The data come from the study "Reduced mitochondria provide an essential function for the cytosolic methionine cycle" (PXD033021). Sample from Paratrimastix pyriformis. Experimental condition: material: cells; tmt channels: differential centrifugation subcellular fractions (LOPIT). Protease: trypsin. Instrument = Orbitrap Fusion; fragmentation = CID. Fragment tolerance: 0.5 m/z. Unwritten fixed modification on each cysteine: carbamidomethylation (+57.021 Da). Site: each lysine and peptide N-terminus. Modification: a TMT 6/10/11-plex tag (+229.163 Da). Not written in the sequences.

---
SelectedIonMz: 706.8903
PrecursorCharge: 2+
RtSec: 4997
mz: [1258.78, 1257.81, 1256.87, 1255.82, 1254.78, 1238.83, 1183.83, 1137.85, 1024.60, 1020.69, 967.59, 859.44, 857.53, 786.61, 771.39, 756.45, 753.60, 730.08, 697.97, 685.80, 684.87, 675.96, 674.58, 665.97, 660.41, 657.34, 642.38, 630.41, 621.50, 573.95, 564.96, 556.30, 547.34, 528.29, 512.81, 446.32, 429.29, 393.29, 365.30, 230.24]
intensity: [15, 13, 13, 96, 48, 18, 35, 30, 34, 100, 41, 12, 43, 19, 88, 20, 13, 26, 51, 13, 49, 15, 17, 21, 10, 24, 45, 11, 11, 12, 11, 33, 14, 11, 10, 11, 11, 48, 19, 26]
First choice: YYTNPVGLTR (0.99)
Elemental formula: C62[13C]4H102N15[15N]O18
Calculated monoisotopic mass: 1411.7663 Da
Bond coverage: 7 of 9
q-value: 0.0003
Source protein: C2 domain-containing protein (PAPYR_5047, A0ABQ8UQL4)
Species: Paratrimastix pyriformis
Neutral mass: 1411.766 Da
Residues the ladder does not order: P5-V6, L8-T9
Explained peaks: 1020.69 (y9) | 771.39 (b4) | 697.97 (prec-H2O^2) | 393.29 (b1) | 642.38 (y6) | 857.53 (y8) | 967.59 (b6) | 1024.60 (b7) | 556.30 (b2) | 657.34 (b3) | 756.45 (y7) | 365.30 (a1) | 1238.83 (b9) | 528.29 (a2 or y5-NH3) | 446.32 (y4) | 429.29 (y4-NH3 or y8^2)